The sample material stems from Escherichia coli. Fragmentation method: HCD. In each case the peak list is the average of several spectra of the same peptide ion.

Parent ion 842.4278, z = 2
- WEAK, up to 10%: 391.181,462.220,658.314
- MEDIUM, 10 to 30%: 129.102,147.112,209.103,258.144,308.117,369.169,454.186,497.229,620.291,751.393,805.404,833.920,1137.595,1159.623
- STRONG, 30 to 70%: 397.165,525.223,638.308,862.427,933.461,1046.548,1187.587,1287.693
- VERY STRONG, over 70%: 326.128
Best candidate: MGHAGAIIAGGKGTADEK
Estimated probability: 0.99
Modifications: none; Elemental formula: C70H118N22O24S; Intensity explained: 92%; Cleavages seen: 12 of 17
Peak annotations: 147.11 is y1, 391.18 is y3, 462.22 is y4, 620.29 is y6, 805.40 is y8, 862.43 is y9, 933.46 is y10, 1046.55 is y11, 1159.62 is y12, 1287.69 is y14, 326.13 is b3, 397.17 is b4, 454.19 is b5, 525.22 is b6, 638.31 is b7, 751.39 is b8, 129.10 is y1-H2O, 258.14 is y2-H2O, 308.12 is b3-H2O, 369.17 is a4, 497.23 is a6, 833.92 is parent-NH3^2, 209.10 is int HA